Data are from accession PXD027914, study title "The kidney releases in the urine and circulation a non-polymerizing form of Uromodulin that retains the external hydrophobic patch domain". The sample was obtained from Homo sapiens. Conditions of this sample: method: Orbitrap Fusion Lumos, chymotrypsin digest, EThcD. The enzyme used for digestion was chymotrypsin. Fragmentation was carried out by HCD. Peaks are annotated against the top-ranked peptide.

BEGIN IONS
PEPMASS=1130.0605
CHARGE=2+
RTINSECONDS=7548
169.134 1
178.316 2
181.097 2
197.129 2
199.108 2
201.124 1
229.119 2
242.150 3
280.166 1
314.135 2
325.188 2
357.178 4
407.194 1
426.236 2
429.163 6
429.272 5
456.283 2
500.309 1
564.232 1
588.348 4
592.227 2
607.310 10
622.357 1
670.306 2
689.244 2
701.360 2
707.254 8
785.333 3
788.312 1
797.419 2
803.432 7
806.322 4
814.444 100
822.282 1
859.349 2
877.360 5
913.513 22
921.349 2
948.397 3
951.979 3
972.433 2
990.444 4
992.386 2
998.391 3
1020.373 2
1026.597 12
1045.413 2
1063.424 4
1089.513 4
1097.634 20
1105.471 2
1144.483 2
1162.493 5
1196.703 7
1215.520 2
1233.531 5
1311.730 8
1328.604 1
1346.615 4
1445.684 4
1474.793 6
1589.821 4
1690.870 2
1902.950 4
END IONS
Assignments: 169.13 (internal VP-CO); 197.13 (internal VP); 201.12 (internal LD-CO); 229.12 (internal LD); 242.15 (b3); 314.14 (internal PDT); 357.18 (b4); 429.16 (internal DPDT); 588.35 (y5); 592.23 (internal PDTDY); 670.31 (b7); 707.25 (internal PDTDYD); 785.33 (b8); 797.42 (y7-NH3); 814.44 (y7); 913.51 (y8); 948.40 (b9); 951.98 (y17²⁺); 1026.60 (y9); 1045.41 (b10-H2O); 1063.42 (b10); 1097.63 (y10); 1144.48 (b11-H2O); 1162.49 (b11); 1196.70 (y11); 1215.52 (b12-H2O); 1233.53 (b12); 1311.73 (y12); 1328.60 (b13-H2O); 1346.62 (b13); 1445.68 (b14); 1474.79 (y13); 1589.82 (y14); 1690.87 (y15); 1902.95 (y17)
Candidates, best first:
  AGLDPDTDYDVALVPESNVRL (prob. 99%)
Modifications: none; Calculated mass: 2258.1067 Da; Source protein: von Willebrand factor A domain-containing protein 1 (VWA1, Q6PCB0); Protein positions: 271-291; Measured neutral mass: 2258.106 Da